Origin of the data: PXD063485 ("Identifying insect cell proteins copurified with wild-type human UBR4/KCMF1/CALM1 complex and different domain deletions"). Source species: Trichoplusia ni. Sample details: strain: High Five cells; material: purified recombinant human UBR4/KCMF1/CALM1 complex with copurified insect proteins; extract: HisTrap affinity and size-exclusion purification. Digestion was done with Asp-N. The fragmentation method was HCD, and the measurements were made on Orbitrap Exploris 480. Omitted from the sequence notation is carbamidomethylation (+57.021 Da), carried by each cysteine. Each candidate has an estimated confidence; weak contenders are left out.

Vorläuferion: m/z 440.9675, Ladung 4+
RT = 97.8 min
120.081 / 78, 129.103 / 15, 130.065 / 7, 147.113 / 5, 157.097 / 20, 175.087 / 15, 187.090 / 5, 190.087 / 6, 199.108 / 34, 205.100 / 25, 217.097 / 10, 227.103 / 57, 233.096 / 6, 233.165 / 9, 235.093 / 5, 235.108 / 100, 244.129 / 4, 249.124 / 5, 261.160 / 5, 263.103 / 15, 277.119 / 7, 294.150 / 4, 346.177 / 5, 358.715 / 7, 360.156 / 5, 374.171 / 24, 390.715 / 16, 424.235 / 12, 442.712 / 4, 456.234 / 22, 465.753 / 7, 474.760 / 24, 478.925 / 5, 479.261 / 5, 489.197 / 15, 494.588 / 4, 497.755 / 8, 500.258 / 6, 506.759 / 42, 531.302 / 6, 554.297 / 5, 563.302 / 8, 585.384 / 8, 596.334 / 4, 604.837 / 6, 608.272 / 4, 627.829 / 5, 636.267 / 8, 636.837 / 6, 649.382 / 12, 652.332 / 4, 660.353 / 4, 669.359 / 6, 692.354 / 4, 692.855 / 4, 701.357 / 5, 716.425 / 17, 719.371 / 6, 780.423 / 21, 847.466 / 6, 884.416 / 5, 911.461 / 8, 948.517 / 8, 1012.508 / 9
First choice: DFPEFLTMMARKM(+15.99)K
Posterior probability: 98%
Not ruled out: -
PTMs: oxidation on M13 | Monoisotopic mass: 1759.8460 Da | Error: -2.9 ppm | Matched intensity: 84% | Cleavages seen: 10 of 13 | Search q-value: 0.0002 | Source protein: Calmodulin isoform X1 (LOC113505800, A0A7E5WVW2) | Position in protein: 69-82 | Observed mass: 1759.841 Da | Order not shown by the fragments: D1-F2, A10-K12
Peak identities:
y1 147.11
y2 294.15
y5 649.38
y6 780.42
y6 2+ 390.72
y7 911.46
y7 2+ 456.23
y8 1012.51
y8 2+ 506.76
y9 2+ 563.30
y10 2+ 636.84
y11 2+ 701.36
y12 3+ 500.26
b2 263.10
b3 360.16
b4 489.20
b5 636.27
y1-H2O 129.10
y2-NH3 277.12
y5-CH4SO 585.38
y6-CH4SO 716.43
y6-CH4SO 2+ 358.72
y7-CH4SO 847.47
y7-CH4SO 2+ 424.24
y8-CH4SO 948.52
y8-CH4SO 2+ 474.76
y8-H2O 2+ 497.76
y9-CH4SO 2+ 531.30
y9-H2O 2+ 554.30
y10-CH4SO 2+ 604.84
y10-H2O 2+ 627.83
y11-CH4SO 2+ 669.36
y11-H2O 2+ 692.35
a2 235.11
a5 608.27
int. PE-CO 199.11
int. TM-CO 205.10
int. PE 227.10
int. TM 233.10
int. FL-CO 233.17
int. FL 261.16
int. FPE 374.17
immonium F 120.08
y11-H2O 2+ isotope 692.86